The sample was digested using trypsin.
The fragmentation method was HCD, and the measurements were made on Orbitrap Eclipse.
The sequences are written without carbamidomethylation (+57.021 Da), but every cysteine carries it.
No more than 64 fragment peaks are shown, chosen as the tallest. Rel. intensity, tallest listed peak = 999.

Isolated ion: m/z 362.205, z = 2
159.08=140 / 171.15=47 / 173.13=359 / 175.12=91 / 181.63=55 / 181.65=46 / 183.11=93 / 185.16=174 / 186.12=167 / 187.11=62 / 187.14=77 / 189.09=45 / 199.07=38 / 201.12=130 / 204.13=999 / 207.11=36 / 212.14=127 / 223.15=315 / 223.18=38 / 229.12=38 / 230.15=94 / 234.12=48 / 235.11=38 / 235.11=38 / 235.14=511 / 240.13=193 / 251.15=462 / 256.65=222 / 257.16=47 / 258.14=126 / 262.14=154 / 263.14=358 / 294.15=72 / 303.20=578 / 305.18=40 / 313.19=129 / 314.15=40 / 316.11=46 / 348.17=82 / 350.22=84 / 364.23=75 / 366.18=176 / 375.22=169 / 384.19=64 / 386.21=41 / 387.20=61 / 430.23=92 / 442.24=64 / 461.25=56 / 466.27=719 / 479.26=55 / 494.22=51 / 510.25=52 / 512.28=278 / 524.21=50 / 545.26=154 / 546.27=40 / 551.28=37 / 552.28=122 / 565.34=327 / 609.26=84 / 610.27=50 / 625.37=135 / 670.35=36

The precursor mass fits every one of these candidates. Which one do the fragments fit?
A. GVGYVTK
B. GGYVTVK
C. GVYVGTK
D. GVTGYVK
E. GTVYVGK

Pick E, GTVYVGK. How many b and y ions match? 0 for A, 1 for B, 1 for C, 2 for D and 6 for E.

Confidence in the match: 0.85
Fragment assignments:
204.13 y2
303.20 y3
466.27 y4
565.34 y5
159.08 b2
258.14 b3
186.12 y2-H2O
187.11 y2-NH3
240.13 b3-H2O
230.15 a3